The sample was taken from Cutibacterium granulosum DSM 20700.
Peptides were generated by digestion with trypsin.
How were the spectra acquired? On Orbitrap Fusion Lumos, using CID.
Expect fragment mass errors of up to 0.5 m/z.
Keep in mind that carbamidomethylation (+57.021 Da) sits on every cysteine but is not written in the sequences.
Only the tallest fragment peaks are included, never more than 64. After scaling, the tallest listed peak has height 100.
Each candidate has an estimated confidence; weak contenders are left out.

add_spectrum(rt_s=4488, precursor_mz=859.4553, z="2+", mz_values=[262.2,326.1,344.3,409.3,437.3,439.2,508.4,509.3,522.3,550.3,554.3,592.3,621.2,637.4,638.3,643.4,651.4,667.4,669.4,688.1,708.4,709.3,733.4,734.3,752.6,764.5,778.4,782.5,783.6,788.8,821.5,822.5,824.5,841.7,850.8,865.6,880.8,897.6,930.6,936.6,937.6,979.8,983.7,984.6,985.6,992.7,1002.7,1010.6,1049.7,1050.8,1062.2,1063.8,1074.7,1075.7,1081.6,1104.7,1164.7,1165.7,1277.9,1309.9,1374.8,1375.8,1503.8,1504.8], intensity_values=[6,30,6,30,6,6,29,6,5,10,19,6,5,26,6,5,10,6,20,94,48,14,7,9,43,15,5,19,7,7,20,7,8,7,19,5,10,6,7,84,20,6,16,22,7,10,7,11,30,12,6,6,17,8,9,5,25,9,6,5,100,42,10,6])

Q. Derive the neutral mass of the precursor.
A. (m/z − 1.00728) × 2 = 1716.896 Da.

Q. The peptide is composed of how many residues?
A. The peptide is 15 residues long.

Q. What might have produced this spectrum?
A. ITEPIDIDIAEVFSR [0.99]

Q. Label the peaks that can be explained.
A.
- y2, 262.2
- b3-18, 326.1
- b3, 344.3
- y3, 409.3
- y4, 508.4
- y4 M+1, 509.3
- b5, 554.3
- y5, 637.4
- y5 M+1, 638.3
- b6-18, 651.4
- b6, 669.4
- y12^2, 688.1
- y6, 708.4
- y6 M+1, 709.3
- y13^2, 752.6
- b7-18, 764.5
- b7, 782.5
- b7 M+1, 783.6
- y7, 821.5
- y7 M+1, 822.5
- parent-18^2, 850.8
- b8, 897.6
- y8, 936.6
- y8 M+1, 937.6
- b9-18, 992.7
- b9, 1010.6
- y9, 1049.7
- y9 M+1, 1050.8
- b10, 1081.6
- y10, 1164.7
- y10 M+1, 1165.7
- y11, 1277.9
- b12, 1309.9
- y12, 1374.8
- y12 M+1, 1375.8
- y13, 1503.8
- y13 M+1, 1504.8

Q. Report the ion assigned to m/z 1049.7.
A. m/z 1049.7 is labelled y9, which refers to the last 9 residues (IDIAEVFSR), charge 1+.